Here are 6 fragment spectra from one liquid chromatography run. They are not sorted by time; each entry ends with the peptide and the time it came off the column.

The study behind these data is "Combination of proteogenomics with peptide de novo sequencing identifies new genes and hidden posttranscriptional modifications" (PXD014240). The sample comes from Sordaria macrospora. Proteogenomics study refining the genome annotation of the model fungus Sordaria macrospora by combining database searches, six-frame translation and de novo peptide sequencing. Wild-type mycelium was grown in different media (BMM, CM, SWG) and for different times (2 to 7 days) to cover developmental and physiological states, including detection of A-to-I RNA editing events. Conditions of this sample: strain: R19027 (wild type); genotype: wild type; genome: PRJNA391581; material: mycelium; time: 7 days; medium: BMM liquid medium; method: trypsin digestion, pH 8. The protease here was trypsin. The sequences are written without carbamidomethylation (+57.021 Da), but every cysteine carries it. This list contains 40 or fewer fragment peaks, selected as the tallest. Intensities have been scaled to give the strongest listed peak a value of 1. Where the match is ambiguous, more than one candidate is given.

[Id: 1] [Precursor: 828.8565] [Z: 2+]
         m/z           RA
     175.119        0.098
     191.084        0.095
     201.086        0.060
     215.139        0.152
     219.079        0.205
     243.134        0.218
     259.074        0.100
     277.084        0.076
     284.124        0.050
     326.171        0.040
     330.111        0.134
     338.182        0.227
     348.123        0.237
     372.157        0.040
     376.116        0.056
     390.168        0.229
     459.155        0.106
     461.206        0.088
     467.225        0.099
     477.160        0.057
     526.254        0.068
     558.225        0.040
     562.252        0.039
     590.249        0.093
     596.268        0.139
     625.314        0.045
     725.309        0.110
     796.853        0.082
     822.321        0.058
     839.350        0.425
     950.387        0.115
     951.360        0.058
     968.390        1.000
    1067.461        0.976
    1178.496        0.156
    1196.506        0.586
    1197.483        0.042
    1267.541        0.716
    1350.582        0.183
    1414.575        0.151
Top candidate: IEM[Oxidation]AEVENEEEYR
Match probability: 0.99
Peak assignments: 175.119 is y1 | 191.084 is M[Oxidation]A-CO internal | 201.086 is AE internal | 215.139 is a2 | 219.079 is M[Oxidation]A internal | 243.134 is b2 | 259.074 is EM[Oxidation]-H2O internal | 277.084 is EM[Oxidation] internal | 326.171 is b3-CH4SO | 330.111 is EM[Oxidation]A-H2O internal | 338.182 is y2 | 348.123 is EM[Oxidation]A internal | 372.157 is b3-H2O | 390.168 is b3 | 461.206 is b4 | 467.225 is y3 | 526.254 is b5-CH4SO | 562.252 is a5 | 590.249 is b5 | 596.268 is y4 | 625.314 is b6-CH4SO | 725.309 is y5 | 796.853 is precursor-CH4SO 2+ | 822.321 is y6-NH3 | 839.350 is y6 | 950.387 is y7-H2O | 951.360 is y7-NH3 | 968.390 is y7 | 1067.461 is y8 | 1178.496 is y9-H2O | 1196.506 is y9 | 1267.541 is y10 | 1350.582 is y11-CH4SO | 1414.575 is y11
RT (min): 27.1

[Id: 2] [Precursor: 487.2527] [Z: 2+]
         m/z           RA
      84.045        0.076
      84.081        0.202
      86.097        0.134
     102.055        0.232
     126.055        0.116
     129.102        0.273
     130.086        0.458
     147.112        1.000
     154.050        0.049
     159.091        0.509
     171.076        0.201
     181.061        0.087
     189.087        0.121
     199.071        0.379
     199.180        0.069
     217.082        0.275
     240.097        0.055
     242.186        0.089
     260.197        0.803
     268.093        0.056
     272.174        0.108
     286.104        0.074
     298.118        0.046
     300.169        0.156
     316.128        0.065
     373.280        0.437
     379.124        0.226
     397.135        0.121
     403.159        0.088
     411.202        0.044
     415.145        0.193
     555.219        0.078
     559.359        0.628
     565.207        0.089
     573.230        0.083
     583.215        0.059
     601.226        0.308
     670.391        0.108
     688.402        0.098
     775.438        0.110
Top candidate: [Gln->pyro-Glu]-QSSEWLLK
Match probability: 0.99
Peak assignments: 84.045 is a1 | 84.081 is K-NH3 immonium | 86.097 is L/I immonium | 102.055 is E immonium | 129.102 is y1-H2O | 130.086 is y1-NH3 | 147.112 is y1 | 159.091 is W immonium | 171.076 is a2 | 181.061 is b2-H2O | 189.087 is SE-CO internal | 199.071 is b2 | 217.082 is SE internal | 242.186 is y2-H2O | 260.197 is y2 | 268.093 is b3-H2O | 272.174 is WL-CO internal | 286.104 is b3 | 298.118 is EW-H2O internal | 300.169 is WL internal | 316.128 is EW internal | 373.280 is y3 | 397.135 is b4-H2O | 403.159 is SEW internal | 415.145 is b4 | 559.359 is y4 | 573.230 is a5 | 583.215 is b5-H2O | 601.226 is b5 | 670.391 is y5-H2O | 688.402 is y5 | 775.438 is y6
RT (min): 64.1

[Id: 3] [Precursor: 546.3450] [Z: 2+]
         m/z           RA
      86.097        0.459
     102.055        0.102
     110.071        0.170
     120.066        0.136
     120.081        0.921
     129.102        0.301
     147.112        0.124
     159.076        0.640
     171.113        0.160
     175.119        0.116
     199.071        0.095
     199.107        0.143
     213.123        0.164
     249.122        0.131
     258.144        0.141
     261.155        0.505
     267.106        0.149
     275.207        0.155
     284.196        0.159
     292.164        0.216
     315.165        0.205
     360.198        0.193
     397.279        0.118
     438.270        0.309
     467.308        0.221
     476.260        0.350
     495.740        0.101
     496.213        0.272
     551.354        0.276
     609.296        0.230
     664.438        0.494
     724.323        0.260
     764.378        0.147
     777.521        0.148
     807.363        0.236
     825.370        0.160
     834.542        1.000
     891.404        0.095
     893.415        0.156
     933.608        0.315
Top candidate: SAVGIIIYKK
Match probability: 0.99
Peak assignments: 86.097 is L/I immonium | 129.102 is y1-H2O | 147.112 is y1 | 159.076 is b2 | 171.113 is AV internal | 258.144 is b3 | 275.207 is y2 | 284.196 is GII internal | 292.164 is YK internal | 315.165 is b4 | 397.279 is GIII internal | 438.270 is y3 | 467.308 is y8 2+ | 551.354 is y4 | 664.438 is y5 | 777.521 is y6 | 834.542 is y7 | 933.608 is y8
RT (min): 30.5

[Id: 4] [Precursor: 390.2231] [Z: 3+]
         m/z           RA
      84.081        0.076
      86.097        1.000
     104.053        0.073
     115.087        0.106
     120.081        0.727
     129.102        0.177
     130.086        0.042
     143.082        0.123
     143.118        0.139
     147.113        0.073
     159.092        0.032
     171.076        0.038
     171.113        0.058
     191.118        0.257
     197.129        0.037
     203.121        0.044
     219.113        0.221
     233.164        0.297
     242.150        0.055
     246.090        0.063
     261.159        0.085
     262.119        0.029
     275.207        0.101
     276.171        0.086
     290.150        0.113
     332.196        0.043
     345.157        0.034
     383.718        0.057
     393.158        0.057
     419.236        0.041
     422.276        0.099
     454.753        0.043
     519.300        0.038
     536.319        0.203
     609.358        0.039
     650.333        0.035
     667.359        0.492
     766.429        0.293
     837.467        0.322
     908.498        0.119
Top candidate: IFAAVMNFKK
Match probability: 0.99
Peak assignments: 84.081 is K-NH3 immonium | 86.097 is L/I immonium | 104.053 is M immonium | 115.087 is AA-CO internal | 120.081 is F immonium | 129.102 is y1-H2O | 130.086 is y1-NH3 | 143.082 is AA internal | 143.118 is AV-CO internal | 147.113 is y1 | 171.113 is AV internal | 191.118 is FA-CO internal | 219.113 is FA internal | 233.164 is a2 | 242.150 is AAV internal | 246.090 is MN internal | 261.159 is b2 | 262.119 is NF internal | 275.207 is y2 | 276.171 is FK internal | 290.150 is FAA internal | 332.196 is b3 | 345.157 is VMN internal | 383.718 is y6 2+ | 393.158 is MNF internal | 419.236 is y7 2+ | 422.276 is y3 | 454.753 is y8 2+ | 536.319 is y4 | 650.333 is y5-NH3 | 667.359 is y5 | 766.429 is y6 | 837.467 is y7 | 908.498 is y8
RT (min): 41.7

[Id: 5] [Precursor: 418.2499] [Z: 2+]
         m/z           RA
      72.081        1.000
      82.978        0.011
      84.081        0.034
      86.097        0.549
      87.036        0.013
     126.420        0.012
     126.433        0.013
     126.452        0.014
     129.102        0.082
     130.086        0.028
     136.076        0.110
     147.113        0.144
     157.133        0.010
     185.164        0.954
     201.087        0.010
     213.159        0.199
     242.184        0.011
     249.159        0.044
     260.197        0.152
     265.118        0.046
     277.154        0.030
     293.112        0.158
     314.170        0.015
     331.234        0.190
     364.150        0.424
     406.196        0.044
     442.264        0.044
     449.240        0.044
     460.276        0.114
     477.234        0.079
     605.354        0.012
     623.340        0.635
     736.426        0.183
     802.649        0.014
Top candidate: VLYEALK
Match probability: 0.99
Peak assignments: 72.081 is V immonium | 84.081 is K-NH3 immonium | 86.097 is L/I immonium | 129.102 is y1-H2O | 130.086 is y1-NH3 | 136.076 is Y immonium | 147.113 is y1 | 185.164 is a2 | 201.087 is EA internal | 213.159 is b2 | 242.184 is y2-H2O | 249.159 is LY-CO internal | 260.197 is y2 | 265.118 is YE-CO internal | 277.154 is LY internal | 293.112 is YE internal | 314.170 is EAL internal | 331.234 is y3 | 364.150 is YEA internal | 406.196 is LYE internal | 442.264 is y4-H2O | 460.276 is y4 | 477.234 is LYEA internal | 623.340 is y5 | 736.426 is y6
RT (min): 30.2

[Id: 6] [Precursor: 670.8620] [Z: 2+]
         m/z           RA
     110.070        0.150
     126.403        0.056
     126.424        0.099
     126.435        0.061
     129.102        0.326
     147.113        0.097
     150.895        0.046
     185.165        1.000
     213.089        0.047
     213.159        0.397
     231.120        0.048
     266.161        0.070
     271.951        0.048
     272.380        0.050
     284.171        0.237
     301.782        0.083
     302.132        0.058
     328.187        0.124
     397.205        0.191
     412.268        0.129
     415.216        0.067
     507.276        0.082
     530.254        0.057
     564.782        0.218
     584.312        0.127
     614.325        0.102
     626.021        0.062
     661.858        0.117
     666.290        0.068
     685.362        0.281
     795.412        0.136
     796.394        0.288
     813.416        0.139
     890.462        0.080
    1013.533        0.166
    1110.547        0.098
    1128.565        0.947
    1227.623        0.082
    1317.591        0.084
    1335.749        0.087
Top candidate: IVDSLQTGDKHK
Match probability: 0.99
Peak assignments: 110.070 is H immonium | 129.102 is y1-H2O | 147.113 is y1 | 185.165 is a2 | 213.159 is b2 | 266.161 is y2-H2O | 284.171 is y2 | 302.132 is VDS internal | 328.187 is b3 | 397.205 is b4-H2O | 412.268 is y3 | 415.216 is b4 | 507.276 is y9 2+ | 564.782 is y10 2+ | 584.312 is y5 | 614.325 is y11 2+ | 661.858 is precursor-H2O 2+ | 685.362 is y6 | 795.412 is y7-H2O | 796.394 is y7-NH3 | 813.416 is y7 | 1013.533 is y9 | 1110.547 is y10-H2O | 1128.565 is y10 | 1227.623 is y11
RT (min): 4.9